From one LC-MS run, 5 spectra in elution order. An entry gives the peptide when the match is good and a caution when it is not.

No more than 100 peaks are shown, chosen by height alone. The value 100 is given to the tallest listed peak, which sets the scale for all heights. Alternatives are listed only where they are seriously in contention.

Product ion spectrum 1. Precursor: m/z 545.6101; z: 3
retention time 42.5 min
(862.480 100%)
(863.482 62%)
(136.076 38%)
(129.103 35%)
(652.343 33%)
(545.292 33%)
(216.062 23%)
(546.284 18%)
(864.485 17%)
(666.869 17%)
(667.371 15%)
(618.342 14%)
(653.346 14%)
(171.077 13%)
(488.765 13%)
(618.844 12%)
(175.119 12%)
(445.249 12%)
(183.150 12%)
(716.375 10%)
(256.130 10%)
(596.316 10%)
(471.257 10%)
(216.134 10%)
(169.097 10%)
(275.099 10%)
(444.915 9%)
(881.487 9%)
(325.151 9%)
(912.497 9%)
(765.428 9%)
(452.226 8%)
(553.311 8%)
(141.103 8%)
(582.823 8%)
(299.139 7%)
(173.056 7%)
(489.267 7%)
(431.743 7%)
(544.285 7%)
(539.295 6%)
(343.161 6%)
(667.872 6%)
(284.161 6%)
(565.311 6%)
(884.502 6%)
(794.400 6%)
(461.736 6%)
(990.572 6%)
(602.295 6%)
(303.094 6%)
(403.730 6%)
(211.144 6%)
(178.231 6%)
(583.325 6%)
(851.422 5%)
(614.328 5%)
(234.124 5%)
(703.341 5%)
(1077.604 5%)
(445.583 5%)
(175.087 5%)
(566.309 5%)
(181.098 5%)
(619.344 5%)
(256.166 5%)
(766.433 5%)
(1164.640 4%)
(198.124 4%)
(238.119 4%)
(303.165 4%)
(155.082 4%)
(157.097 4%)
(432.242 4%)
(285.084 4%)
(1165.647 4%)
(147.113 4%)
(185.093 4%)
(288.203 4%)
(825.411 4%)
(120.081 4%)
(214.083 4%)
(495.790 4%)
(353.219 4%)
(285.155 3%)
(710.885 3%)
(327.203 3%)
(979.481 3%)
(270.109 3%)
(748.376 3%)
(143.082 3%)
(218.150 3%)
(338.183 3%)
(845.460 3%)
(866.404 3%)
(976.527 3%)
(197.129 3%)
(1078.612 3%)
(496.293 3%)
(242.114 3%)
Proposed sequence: [+43.0058]-GDSPASSKPISINYR [85%]
Elemental formula: C69H111N21O25
Neutral mass: 1633.808 Da
Marked peaks:
| m/z | ion |
|---|---|
| 175.119 | y1 |
| 338.183 | y2 |
| 452.226 | y3 |
| 565.311 | y4 |
| 652.343 | y5 |
| 765.428 | y6 |
| 862.480 | y7 |
| 431.743 | y7^2+ |
| 990.572 | y8 |
| 495.790 | y8^2+ |
| 1077.604 | y9 |
| 1164.640 | y10 |
| 582.823 | y10^2+ |
| 618.342 | y11^2+ |
| 666.869 | y12^2+ |
| 444.915 | y12^3+ |
| 216.062 | b2 |
| 303.094 | b3 |
| 845.460 | y7-17 |
| 285.084 | b3-18 |
| 275.099 | a3 |
| 141.103 | internal PA-28 |
| 157.097 | internal SP-28 |
| 169.097 | internal PA |
| 183.150 | internal PI-28 |
| 185.093 | internal SP |
| 198.124 | internal SK-18 |
| 211.144 | internal PI |
| 216.134 | internal SK |
| 238.119 | internal SPA-18 |
| 256.130 | internal SPA |
| 285.155 | internal SSK-18 |
| 303.165 | internal SSK |
| 343.161 | internal SPAS |
| 471.257 | internal PASSK |
| 136.076 | immonium Y |
| 432.242 | y7^2+ 13C |
| 445.249 | y12^3+ 13C |
| 445.583 | y12^3+ 13C2 |
| 496.293 | y8^2+ 13C |
| 583.325 | y10^2+ 13C |
| 618.844 | y11^2+ 13C |
| 619.344 | y11^2+ 13C2 |
| 653.346 | y5 13C |
| 667.371 | y12^2+ 13C |
| 667.872 | y12^2+ 13C2 |
| 766.433 | y6 13C |
| 863.482 | y7 13C |
| 864.485 | y7 13C2 |
| 1078.612 | y9 13C |
| 1165.647 | y10 13C |

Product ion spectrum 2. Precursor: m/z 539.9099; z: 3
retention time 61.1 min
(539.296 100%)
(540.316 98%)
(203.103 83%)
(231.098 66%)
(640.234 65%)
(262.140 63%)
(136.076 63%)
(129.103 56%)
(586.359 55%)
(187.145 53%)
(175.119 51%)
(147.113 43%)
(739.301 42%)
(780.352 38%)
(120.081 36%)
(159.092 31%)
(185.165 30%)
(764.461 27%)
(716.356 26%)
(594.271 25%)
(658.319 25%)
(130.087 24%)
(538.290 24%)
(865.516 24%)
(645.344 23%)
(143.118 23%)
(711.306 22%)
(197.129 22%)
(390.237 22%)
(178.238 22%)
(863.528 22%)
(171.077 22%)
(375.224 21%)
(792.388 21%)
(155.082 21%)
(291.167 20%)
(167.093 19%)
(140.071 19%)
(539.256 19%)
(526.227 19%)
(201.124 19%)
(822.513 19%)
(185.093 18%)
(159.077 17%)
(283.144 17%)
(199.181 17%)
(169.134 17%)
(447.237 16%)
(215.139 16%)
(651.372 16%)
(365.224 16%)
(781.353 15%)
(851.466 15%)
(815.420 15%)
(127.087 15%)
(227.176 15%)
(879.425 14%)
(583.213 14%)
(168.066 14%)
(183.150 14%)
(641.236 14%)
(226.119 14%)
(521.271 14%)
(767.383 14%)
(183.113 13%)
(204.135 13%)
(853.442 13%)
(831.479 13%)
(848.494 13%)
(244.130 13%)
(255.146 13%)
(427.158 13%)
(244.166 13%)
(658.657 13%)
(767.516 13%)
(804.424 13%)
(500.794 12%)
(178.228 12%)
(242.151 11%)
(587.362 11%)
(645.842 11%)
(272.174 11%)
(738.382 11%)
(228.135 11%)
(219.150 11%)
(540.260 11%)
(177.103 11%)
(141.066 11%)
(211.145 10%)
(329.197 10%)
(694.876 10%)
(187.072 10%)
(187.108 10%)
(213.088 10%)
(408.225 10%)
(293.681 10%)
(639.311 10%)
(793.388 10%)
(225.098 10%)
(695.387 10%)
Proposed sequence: [+57.0215]-HGTDDGVVWM[+15.9949]NWK [60%] / H[+57.0215]GTDDGVVWM[+15.9949]NWK [10%]
Neutral mass: 1616.708 Da
Marked peaks (first sequence):
| m/z | ion |
|---|---|
| 147.113 | y1 |
| 447.237 | y3 |
| 594.271 | y4 |
| 780.352 | y5 |
| 879.425 | y6 |
| 583.213 | b5 |
| 640.234 | b6 |
| 739.301 | b7 |
| 129.103 | y1-18 |
| 130.087 | y1-17 |
| 716.356 | y5-64 |
| 815.420 | y6-64 |
| 167.093 | a1 |
| 711.306 | a7 |
| 159.092 | immonium W |
| 641.236 | b6 13C |
| 781.353 | y5 13C |

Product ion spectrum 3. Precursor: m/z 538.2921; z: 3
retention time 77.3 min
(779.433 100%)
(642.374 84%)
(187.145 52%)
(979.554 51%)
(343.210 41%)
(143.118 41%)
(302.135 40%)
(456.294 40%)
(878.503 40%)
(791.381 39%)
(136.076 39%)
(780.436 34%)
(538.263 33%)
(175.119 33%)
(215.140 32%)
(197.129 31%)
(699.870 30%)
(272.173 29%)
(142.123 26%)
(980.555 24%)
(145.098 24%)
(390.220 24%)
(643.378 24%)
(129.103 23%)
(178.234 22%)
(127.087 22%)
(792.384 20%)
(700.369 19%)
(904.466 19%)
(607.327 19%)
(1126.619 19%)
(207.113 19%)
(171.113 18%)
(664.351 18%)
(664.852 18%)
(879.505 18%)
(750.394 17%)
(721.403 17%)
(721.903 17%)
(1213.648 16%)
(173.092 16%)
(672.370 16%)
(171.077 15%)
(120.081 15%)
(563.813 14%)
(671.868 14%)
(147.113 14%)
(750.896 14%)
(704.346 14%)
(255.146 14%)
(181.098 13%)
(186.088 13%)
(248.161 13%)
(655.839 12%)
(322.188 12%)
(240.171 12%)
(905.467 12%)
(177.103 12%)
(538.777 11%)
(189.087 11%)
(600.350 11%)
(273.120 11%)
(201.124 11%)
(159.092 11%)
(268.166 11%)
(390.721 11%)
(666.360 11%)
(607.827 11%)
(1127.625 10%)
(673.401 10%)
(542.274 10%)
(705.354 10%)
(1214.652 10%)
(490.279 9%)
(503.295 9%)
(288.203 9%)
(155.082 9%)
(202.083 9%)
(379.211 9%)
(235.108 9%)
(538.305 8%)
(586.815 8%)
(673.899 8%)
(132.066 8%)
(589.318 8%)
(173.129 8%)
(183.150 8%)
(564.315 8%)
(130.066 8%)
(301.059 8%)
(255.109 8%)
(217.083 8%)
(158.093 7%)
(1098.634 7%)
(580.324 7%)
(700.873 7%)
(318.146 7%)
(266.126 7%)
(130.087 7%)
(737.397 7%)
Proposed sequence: ITANSFTVHWIAPR [99%]
Elemental formula: C75H113N21O19
Neutral mass: 1611.854 Da
Peptide ends: one end was not made by the enzyme
Marked peaks:
| m/z | ion |
|---|---|
| 175.119 | y1 |
| 272.173 | y2 |
| 343.210 | y3 |
| 456.294 | y4 |
| 642.374 | y5 |
| 779.433 | y6 |
| 390.220 | y6^2+ |
| 878.503 | y7 |
| 979.554 | y8 |
| 490.279 | y8^2+ |
| 1126.619 | y9 |
| 563.813 | y9^2+ |
| 1213.648 | y10 |
| 607.327 | y10^2+ |
| 664.351 | y11^2+ |
| 699.870 | y12^2+ |
| 750.394 | y13^2+ |
| 215.140 | b2 |
| 158.093 | y1-17 |
| 255.146 | y2-17 |
| 655.839 | y11-17^2+ |
| 197.129 | b2-18 |
| 268.166 | b3-18 |
| 187.145 | a2 |
| 145.098 | internal TA-28 |
| 155.082 | internal TA-18 |
| 173.092 | internal TA |
| 173.129 | internal TV-28 |
| 186.088 | internal AN |
| 201.124 | internal TV |
| 202.083 | internal NS |
| 207.113 | internal SF-28 |
| 235.108 | internal SF |
| 255.109 | internal ANS-18 |
| 273.120 | internal ANS |
| 120.081 | immonium F |
| 159.092 | immonium W |
| 390.721 | y6^2+ 13C |
| 564.315 | y9^2+ 13C |
| 607.827 | y10^2+ 13C |
| 643.378 | y5 13C |
| 664.852 | y11^2+ 13C |
| 700.369 | y12^2+ 13C |
| 700.873 | y12^2+ 13C2 |
| 750.896 | y13^2+ 13C |
| 780.436 | y6 13C |
| 879.505 | y7 13C |
| 980.555 | y8 13C |
| 1127.625 | y9 13C |
| 1214.652 | y10 13C |

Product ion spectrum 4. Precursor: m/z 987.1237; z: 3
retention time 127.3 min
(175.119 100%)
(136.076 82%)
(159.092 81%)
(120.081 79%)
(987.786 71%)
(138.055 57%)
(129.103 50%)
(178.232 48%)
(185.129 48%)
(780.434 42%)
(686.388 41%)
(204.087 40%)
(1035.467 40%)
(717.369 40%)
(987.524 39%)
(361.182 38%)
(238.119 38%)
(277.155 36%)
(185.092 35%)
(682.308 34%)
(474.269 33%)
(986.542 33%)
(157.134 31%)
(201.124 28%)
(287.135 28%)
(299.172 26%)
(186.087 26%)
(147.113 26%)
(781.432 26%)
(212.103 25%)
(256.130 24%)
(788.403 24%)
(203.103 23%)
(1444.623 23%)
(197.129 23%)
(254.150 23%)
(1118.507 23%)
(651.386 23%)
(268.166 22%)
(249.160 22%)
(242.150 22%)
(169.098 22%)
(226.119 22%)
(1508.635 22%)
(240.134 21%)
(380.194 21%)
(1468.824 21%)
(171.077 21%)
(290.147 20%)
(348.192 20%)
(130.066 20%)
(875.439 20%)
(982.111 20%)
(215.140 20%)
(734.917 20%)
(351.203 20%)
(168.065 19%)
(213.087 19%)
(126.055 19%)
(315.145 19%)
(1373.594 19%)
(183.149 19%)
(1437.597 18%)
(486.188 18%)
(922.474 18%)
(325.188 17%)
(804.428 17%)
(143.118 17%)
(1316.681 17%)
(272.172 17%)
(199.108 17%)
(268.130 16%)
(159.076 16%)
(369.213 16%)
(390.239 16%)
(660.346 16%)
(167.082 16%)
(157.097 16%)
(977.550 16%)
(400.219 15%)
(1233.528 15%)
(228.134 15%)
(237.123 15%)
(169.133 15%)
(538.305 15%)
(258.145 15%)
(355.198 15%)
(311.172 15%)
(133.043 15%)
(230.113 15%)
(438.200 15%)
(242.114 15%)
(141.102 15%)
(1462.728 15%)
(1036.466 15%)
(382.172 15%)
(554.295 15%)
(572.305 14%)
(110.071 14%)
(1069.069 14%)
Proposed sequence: not identified
Neutral mass: 2958.349 Da

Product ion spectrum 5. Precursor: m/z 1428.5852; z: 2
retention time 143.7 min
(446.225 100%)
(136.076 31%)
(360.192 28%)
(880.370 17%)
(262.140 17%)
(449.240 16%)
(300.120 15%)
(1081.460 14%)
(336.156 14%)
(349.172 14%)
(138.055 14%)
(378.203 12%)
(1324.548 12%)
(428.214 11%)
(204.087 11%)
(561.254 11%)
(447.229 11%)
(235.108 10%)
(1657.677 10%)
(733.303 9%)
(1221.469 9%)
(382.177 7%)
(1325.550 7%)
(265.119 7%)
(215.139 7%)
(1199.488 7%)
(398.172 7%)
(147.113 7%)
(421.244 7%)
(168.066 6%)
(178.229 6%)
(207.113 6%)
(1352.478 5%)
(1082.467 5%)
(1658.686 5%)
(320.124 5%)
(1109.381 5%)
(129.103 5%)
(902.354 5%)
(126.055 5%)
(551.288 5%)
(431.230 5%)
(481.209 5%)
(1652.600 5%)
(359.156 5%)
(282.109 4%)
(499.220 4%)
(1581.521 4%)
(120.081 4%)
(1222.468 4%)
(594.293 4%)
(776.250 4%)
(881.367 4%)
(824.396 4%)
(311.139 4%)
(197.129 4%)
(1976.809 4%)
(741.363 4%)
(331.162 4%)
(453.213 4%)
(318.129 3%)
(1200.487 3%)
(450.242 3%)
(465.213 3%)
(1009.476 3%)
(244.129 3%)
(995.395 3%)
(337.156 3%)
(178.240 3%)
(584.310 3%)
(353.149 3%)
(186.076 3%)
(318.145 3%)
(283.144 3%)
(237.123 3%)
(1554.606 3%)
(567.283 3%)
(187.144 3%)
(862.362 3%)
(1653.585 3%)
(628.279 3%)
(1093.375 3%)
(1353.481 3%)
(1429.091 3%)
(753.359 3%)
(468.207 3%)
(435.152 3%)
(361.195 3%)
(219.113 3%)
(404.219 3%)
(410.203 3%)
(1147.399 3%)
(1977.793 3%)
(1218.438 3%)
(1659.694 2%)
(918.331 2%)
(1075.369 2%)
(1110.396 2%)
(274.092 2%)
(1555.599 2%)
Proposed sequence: LTYAYFAGGDAGDAFDGFDFGDDPSDK + a sodium ion in place of a proton (+21.982 Da) (site open) [90%]
Neutral mass: 2855.156 Da
Marked peaks:
| m/z | ion |
|---|---|
| 147.113 | y1 |
| 262.140 | y2 |
| 349.172 | y3 |
| 446.225 | y4 |
| 561.254 | y5 |
| 733.303 | y7 |
| 880.370 | y8 |
| 995.395 | y9 |
| 1199.488 | y11 |
| 1554.606 | y14 |
| 215.139 | b2 |
| 378.203 | b3 |
| 449.240 | b4 |
| 1657.677 | b16 |
| 1976.809 | b19 |
| 129.103 | y1-18 |
| 244.129 | y2-18 |
| 331.162 | y3-18 |
| 428.214 | y4-18 |
| 862.362 | y8-18 |
| 1652.600 | y15-17 |
| 197.129 | b2-18 |
| 360.192 | b3-18 |
| 431.230 | b4-18 |
| 594.293 | b5-18 |
| 741.363 | b6-18 |
| 187.144 | a2 |
| 421.244 | a4 |
| 207.113 | internal YA-28 |
| 219.113 | internal FA |
| 235.108 | internal YA |
| 237.123 | internal TY-28 |
| 265.119 | internal TY |
| 282.109 | internal DPS-18 |
| 283.144 | internal YF-28 |
| 300.120 | internal DPS |
| 311.139 | internal YF |
| 318.145 | internal TYA-18 |
| 320.124 | internal GFD |
| 336.156 | internal TYA |
| 382.177 | internal AYF |
| 398.172 | internal YAY |
| 435.152 | internal DFGD |
| 453.213 | internal AYFA |
| 499.220 | internal TYAY |
| 120.081 | immonium F |
| 136.076 | immonium Y |
| 337.156 | internal TYA 13C |
| 361.195 | b3-18 13C |
| 447.229 | y4 13C |
| 450.242 | b4 13C |
| 881.367 | y8 13C |
| 1200.487 | y11 13C |
| 1555.599 | y14 13C |
| 1658.686 | b16 13C |
| 1659.694 | b16 13C2 |

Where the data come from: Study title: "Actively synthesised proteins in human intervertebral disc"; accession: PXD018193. The biological material was derived from Homo sapiens. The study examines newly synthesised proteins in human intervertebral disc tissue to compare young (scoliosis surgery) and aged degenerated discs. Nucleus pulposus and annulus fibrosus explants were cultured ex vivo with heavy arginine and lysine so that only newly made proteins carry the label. The sample: material: nucleus pulposus; treatment: ex vivo explant culture with heavy arginine and lysine in hypoxia (1% oxygen); time: 7 days; medium: arginine- and lysine-free alpha-MEM with 10% dialysed FBS, Arg6 and Lys4. Peptides were generated by digestion with trypsin. Data were collected with HCD fragmentation on Orbitrap Fusion Lumos.